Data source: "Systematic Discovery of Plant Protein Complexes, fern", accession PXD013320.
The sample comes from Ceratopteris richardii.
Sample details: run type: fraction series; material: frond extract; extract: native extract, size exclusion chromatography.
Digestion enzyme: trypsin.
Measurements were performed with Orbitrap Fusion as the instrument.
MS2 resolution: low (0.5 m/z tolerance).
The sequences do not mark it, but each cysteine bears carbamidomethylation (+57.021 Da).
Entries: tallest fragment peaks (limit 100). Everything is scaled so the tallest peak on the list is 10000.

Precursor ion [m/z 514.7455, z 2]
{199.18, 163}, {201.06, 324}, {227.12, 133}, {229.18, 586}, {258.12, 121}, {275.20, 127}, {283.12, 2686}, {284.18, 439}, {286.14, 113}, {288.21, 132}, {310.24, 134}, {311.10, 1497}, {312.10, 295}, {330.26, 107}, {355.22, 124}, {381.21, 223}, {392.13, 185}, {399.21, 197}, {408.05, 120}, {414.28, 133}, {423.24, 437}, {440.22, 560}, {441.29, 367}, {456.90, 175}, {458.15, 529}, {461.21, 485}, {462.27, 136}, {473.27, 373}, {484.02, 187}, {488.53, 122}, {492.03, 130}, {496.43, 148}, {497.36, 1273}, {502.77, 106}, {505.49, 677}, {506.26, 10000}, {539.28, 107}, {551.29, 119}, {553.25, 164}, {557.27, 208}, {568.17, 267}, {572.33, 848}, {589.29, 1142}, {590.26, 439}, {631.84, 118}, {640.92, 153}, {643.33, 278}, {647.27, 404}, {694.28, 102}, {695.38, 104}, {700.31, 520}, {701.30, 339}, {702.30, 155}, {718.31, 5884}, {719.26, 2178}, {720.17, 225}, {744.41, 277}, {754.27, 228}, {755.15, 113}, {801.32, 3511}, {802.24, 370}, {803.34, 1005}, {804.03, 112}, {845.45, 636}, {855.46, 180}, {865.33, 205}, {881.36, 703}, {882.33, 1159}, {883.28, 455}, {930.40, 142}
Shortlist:
1) FYEQWQK [secure, 99%]
Modifications: none
Elemental formula: C50H65N11O13
Neutral mass: 1027.476 Da
Peak annotations: 461.21: y3; 589.29: y4; 718.31: y5; 881.36: y6; 311.10: b2; 440.22: b3; 568.17: b4; 754.27: b5; 882.33: b6; 572.33: y4-NH3; 700.31: y5-H2O; 865.33: b6-NH3; 283.12: a2; 462.27: y3 13C; 590.26: y4 13C; 719.26: y5 13C; 755.15: b5 13C; 883.28: b6 13C